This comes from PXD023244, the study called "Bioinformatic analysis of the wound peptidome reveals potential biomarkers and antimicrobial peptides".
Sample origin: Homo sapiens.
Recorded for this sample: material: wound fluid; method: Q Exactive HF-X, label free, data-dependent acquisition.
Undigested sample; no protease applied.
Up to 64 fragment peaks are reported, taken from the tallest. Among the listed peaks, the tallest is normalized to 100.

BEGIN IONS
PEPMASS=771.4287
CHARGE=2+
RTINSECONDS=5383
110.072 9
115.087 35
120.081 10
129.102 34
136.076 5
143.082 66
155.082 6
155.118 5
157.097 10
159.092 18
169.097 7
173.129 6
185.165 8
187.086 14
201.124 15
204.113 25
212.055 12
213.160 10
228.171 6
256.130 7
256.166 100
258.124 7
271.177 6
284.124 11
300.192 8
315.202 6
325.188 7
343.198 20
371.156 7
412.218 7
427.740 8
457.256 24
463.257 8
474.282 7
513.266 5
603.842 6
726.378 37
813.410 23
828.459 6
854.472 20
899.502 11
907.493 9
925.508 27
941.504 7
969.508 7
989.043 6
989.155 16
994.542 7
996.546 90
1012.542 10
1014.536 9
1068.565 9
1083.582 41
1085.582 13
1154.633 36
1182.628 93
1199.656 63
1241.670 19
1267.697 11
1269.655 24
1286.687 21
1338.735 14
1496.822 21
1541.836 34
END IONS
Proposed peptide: PADKTNVKAAWGKVG (99%)
Modifications: none; Chemical formula: C69H112N20O20; Theoretical neutral mass: 1540.8362 Da; Precursor mass error: +4.3 ppm; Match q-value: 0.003; Protein: Hemoglobin subunit alpha (HBA1, P69905); Position in protein: 5-19; Measured neutral mass: 1540.843 Da; Order not fixed by the main ion series: P1-A2, N6-V7, G12-G15
Identified fragments: y2-H2O (157.097), W immonium (159.092), b2 (169.097), a3 (256.130), internal KAA (271.177), b3 (284.124), y4-NH3 (343.198), b4 (412.218), b8 2+ (427.740), internal KAAW (457.256), b9 2+ (463.257), b5 (513.266), b7 (726.378), b8 (854.472), b9-H2O (907.493), b9 (925.508), b10 (996.546), a11 (1154.633), b11 (1182.628), parent (1541.836)